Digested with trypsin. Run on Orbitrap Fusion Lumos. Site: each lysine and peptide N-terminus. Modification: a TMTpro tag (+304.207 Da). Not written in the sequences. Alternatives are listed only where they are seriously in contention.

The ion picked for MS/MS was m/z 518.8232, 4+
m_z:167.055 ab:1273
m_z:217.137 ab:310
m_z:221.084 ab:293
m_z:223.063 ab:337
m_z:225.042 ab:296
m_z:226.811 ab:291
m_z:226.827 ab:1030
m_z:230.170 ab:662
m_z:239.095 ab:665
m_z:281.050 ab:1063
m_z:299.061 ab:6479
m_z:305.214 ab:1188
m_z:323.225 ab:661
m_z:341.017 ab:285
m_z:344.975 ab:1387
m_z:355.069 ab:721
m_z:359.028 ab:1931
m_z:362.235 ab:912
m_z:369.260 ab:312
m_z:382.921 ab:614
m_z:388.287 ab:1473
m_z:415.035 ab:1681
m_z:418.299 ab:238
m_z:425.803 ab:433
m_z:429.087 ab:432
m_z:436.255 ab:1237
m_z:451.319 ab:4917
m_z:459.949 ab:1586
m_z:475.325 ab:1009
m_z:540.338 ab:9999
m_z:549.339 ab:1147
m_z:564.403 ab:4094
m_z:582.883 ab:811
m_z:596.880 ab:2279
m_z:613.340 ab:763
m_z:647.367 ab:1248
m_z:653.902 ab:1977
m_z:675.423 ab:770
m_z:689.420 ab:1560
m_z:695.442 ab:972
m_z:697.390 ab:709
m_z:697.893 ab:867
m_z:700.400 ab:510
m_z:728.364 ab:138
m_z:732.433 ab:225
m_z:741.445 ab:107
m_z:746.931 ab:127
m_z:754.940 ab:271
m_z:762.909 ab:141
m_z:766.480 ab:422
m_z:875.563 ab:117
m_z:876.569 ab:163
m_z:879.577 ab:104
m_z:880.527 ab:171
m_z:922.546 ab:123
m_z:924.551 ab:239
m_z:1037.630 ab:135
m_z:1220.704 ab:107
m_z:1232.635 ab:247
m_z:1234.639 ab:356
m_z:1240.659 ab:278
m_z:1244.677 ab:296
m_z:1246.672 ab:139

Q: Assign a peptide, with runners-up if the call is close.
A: GIGDKINAMLK
Match confidence: 99%

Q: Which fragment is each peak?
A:
305.214 tag ion
362.235 b1
451.319 y1
540.338 b5++
564.403 y2
596.880 b6++
647.367 b4
653.902 b7++
689.420 b8++
695.442 y3
754.940 b9++
766.480 y4
880.527 y5

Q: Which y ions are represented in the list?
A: y1, y2, y3, y4 and y5.